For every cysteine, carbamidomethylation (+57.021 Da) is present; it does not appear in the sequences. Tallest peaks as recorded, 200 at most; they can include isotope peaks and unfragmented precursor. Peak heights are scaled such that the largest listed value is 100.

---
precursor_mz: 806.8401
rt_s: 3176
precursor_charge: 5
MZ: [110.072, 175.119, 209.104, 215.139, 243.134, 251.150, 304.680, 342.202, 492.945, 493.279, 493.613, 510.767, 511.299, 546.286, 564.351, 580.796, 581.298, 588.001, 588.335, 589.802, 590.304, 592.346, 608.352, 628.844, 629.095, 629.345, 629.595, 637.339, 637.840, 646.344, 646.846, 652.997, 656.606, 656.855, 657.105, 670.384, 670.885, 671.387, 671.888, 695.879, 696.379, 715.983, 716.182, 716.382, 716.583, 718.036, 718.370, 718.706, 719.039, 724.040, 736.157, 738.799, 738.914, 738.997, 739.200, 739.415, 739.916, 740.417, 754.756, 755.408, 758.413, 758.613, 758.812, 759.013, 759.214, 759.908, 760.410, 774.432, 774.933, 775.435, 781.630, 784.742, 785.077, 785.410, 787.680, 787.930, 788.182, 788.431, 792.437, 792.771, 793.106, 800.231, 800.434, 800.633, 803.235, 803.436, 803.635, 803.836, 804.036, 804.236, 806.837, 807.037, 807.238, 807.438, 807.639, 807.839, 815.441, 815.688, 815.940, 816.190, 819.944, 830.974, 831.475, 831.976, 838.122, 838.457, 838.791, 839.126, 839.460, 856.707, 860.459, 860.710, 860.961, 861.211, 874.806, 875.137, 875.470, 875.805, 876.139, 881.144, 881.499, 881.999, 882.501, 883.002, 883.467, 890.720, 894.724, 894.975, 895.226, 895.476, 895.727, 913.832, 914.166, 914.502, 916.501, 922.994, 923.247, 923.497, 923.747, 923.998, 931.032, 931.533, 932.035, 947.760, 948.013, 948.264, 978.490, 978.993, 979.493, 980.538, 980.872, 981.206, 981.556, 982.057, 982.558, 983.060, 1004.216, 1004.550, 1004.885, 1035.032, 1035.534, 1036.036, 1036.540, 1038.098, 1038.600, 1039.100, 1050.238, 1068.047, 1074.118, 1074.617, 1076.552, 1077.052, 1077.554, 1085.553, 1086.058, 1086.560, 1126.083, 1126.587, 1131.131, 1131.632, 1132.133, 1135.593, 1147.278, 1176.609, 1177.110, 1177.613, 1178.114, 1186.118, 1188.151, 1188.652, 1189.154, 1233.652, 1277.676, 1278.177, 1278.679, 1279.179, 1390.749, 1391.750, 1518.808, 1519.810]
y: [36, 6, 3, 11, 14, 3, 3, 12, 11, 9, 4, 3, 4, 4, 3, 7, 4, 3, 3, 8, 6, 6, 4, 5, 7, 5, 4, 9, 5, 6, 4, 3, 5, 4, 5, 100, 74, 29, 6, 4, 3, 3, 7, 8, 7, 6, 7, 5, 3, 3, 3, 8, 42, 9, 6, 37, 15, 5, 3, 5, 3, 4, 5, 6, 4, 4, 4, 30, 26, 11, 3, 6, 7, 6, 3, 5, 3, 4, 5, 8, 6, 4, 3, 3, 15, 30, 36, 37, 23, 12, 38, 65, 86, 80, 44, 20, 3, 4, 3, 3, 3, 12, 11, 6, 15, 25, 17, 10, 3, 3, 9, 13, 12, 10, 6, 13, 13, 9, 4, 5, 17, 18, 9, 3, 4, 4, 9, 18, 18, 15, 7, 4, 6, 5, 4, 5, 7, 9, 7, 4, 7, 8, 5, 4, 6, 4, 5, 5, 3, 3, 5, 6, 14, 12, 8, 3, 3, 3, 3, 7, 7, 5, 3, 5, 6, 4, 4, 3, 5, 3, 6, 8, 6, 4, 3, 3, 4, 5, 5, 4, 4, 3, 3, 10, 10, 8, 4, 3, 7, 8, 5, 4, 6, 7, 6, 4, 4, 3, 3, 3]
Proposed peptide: ELVLHYQHASLVQHNDALTVTLAHPVRAPGPGPPPAAR
Assignment confidence: 99%
Formula: C181H285N55O50; Bond coverage: 25 of 37; Taxon: Homo sapiens; Observed mass: 4029.164 Da; Residues the ladder does not order: E1-L2, L4-H5, D16-A17, P25-A28, P29-G32, P34-A37
Interpreted peaks: 110.072 is H immonium; 175.119 is y1; 209.104 is internal HA; 215.139 is a2; 243.134 is b2; 251.150 is internal LH; 304.680 is y6²⁺; 342.202 is b3; 492.945 is y15³⁺; 493.279 is y15³⁺ M+1; 493.613 is y15³⁺ M+2; 510.767 is b8²⁺; 511.299 is y5; 546.286 is b9²⁺; 564.351 is a5; 580.796 is b10-H2O²⁺; 581.298 is b10-H2O²⁺ M+1; 588.001 is y18³⁺; 588.335 is y18³⁺ M+1; 589.802 is b10²⁺; 590.304 is b10²⁺ M+1; 592.346 is b5; 608.352 is y6; 637.339 is b11-H2O²⁺; 637.840 is b11-H2O²⁺ M+1; 646.344 is b11²⁺; 646.846 is b11²⁺ M+1; 670.384 is y14²⁺; 670.885 is y14²⁺ M+1; 671.387 is y14²⁺ M+2; 671.888 is y14²⁺ M+3; 695.879 is b12²⁺; 696.379 is b12²⁺ M+1; 724.040 is b19³⁺; 738.914 is y15²⁺; 739.415 is y15²⁺ M+1; 739.916 is y15²⁺ M+2; 740.417 is y15²⁺ M+3; 755.408 is b6; 758.413 is y36⁵⁺; 758.613 is y36⁵⁺ M+1; 758.812 is y36⁵⁺ M+2; 759.013 is y36⁵⁺ M+3; 759.908 is b13²⁺; 760.410 is b13²⁺ M+1; 774.432 is y16²⁺; 774.933 is y16²⁺ M+1; 775.435 is y16²⁺ M+2; 792.437 is y24³⁺; 792.771 is y24³⁺ M+1; 793.106 is y24³⁺ M+2; 803.235 is parent-H2O⁵⁺; 803.436 is parent-NH3⁵⁺; 803.635 is parent-NH3⁵⁺ M+1; 803.836 is parent-NH3⁵⁺ M+2; 804.036 is parent-NH3⁵⁺ M+3; 806.837 is parent⁵⁺; 807.037 is parent⁵⁺ M+1; 807.238 is parent⁵⁺ M+2; 807.438 is parent⁵⁺ M+3; 830.974 is y17²⁺; 831.475 is y17²⁺ M+1; 831.976 is y17²⁺ M+2; 838.122 is y25³⁺; 838.457 is y25³⁺ M+1; 838.791 is y25³⁺ M+2; 839.126 is y25³⁺ M+3; 881.499 is y18²⁺; 881.999 is y18²⁺ M+1; 882.501 is y18²⁺ M+2; 883.002 is y18²⁺ M+3; 883.467 is b7; 913.832 is y27³⁺; 914.166 is y27³⁺ M+1; 914.502 is y27³⁺ M+2; 916.501 is y10; 931.032 is y19²⁺; 931.533 is y19²⁺ M+1; 932.035 is y19²⁺ M+2; 978.490 is b17²⁺; 978.993 is b17²⁺ M+1; 979.493 is b17²⁺ M+2; 980.538 is y29³⁺; 980.872 is y29³⁺ M+1; 981.206 is y29³⁺ M+2; 981.556 is y20²⁺; 982.057 is y20²⁺ M+1; 982.558 is y20²⁺ M+2; 983.060 is y20²⁺ M+3; 1004.216 is y30³⁺; 1004.550 is y30³⁺ M+1; 1004.885 is y30³⁺ M+2; 1035.032 is b18²⁺; 1035.534 is b18²⁺ M+1; 1036.036 is b18²⁺ M+2; 1036.540 is b18²⁺ M+3; 1038.098 is y21²⁺; 1038.600 is y21²⁺ M+1; 1039.100 is y21²⁺ M+2; 1076.552 is b19-H2O²⁺; 1077.052 is b19-H2O²⁺ M+1; 1077.554 is b19-H2O²⁺ M+2; 1085.553 is b19²⁺; 1086.058 is b19²⁺ M+1; 1086.560 is b19²⁺ M+2; 1126.083 is b20-H2O²⁺; 1126.587 is b20-H2O²⁺ M+1; 1131.131 is y23²⁺; 1131.632 is y23²⁺ M+1; 1132.133 is y23²⁺ M+2; 1176.609 is b21-H2O²⁺; 1177.110 is b21-H2O²⁺ M+1; 1177.613 is b21-H2O²⁺ M+2; 1178.114 is b21-H2O²⁺ M+3; 1188.151 is y24²⁺; 1188.652 is y24²⁺ M+1; 1189.154 is y24²⁺ M+2; 1233.652 is b22-NH3²⁺; 1277.676 is b23²⁺; 1278.177 is b23²⁺ M+1; 1278.679 is b23²⁺ M+2; 1279.179 is b23²⁺ M+3; 1390.749 is b12; 1391.750 is b12 M+1; 1518.808 is b13; 1519.810 is b13 M+1

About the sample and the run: organism=Homo sapiens. Recorded for this sample: strain: HEK293; material: cells; fraction: 04. Digestion protease: trypsin. Which fragmentation method? HCD.